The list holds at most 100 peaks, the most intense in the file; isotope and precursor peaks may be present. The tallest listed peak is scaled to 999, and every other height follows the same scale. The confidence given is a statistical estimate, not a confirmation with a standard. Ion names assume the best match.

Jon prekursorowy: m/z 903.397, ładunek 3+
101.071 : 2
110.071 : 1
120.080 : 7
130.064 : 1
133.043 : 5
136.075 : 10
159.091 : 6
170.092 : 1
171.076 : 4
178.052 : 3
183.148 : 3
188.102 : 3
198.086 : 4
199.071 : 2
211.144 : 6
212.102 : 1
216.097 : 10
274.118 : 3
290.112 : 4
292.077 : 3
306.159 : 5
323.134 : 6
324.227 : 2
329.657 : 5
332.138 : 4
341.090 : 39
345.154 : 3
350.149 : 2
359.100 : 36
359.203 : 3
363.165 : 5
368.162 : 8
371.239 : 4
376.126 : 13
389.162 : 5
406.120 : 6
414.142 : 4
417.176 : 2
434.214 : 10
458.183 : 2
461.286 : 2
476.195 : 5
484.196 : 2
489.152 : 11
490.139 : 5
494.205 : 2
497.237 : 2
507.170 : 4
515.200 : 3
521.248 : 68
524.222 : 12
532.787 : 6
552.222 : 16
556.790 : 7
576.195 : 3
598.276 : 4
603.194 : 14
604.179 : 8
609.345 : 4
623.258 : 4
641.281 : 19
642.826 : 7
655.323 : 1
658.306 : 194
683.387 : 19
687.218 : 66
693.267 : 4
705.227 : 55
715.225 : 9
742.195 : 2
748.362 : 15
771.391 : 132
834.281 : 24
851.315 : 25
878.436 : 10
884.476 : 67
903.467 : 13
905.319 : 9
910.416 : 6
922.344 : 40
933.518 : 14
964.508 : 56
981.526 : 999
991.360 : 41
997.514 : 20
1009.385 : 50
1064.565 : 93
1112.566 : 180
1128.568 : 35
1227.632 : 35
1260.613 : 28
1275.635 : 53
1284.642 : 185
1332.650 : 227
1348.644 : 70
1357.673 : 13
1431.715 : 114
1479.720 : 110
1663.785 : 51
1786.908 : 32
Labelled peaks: y2 +MR = 306.16, y3 +Q = 434.21, y4 +S = 521.25, y5 +H = 658.31, y5^2 = 329.66, y6 +I = 771.39, y7 +L = 884.48, y8 +P = 981.53, y9 +M = 1112.57, y9^2 = 556.79, y10 +Y = 1275.64, y11 +G = 1332.65, y12 +F = 1479.72, b2 +QS = 216.10, b3 +C(cam) = 376.13, b4 +M = 507.17, y5-NH3 = 641.28, y8-NH3 = 964.51, y13-H2O = 1663.79, b2-H2O = 198.09, b2-NH3 = 199.07, b3-NH3 = 359.10, b4-H2O = 489.15, b4-NH3 = 490.14, b5-H2O = 603.19, b5-NH3 = 604.18, b6-NH3 = 705.23, b7-H2O = 851.32, b8-H2O = 922.34, b9-H2O = 1009.39, a1 = 101.07, a2 = 188.10, internal PL-CO = 183.15, internal PL = 211.14, internal SW(ox) = 290.11, internal C(cam)M = 292.08, internal PLI = 324.23, internal NTF-H2O = 345.15, internal W(ox)F = 350.15, internal NTF = 363.17, internal FGY = 368.16, internal C(cam)MN = 406.12, internal PLIH = 461.29, internal HSQM = 484.20, internal MNTF = 494.21, imm(H) = 110.07, imm(F) = 120.08, imm(C(cam)) = 133.04, imm(Y) = 136.08, imm(W) = 159.09
Potential peptides:
1. QSC(cam)MNTFASW(ox)FGYMPLIHSQMR: 70%
2. QSC(cam)MNTFASWFGYM(ox)PLIHSQMR: 20%
Source protein: Exostosin-1 (EXT1, Q16394) | Taxon: Homo sapiens | Precursor neutral mass: 2707.169 Da

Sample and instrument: Sample organism: Homo sapiens. Quality control of a purified recombinant human EXT1-EXT2 heparan sulfate polymerase complex, secreted from FreeStyle 293-F cells, before cryo-EM structure determination. A single proteomic run of the purified protein was made to confirm its composition. Purified EXT1-EXT2 complex separated by SDS-PAGE, in-gel trypsin digestion; nanoLC (Reprosil C18, 50 min gradient) coupled to Q Exactive Plus, data-dependent top-10 HCD, positive mode. Proteolysis: trypsin.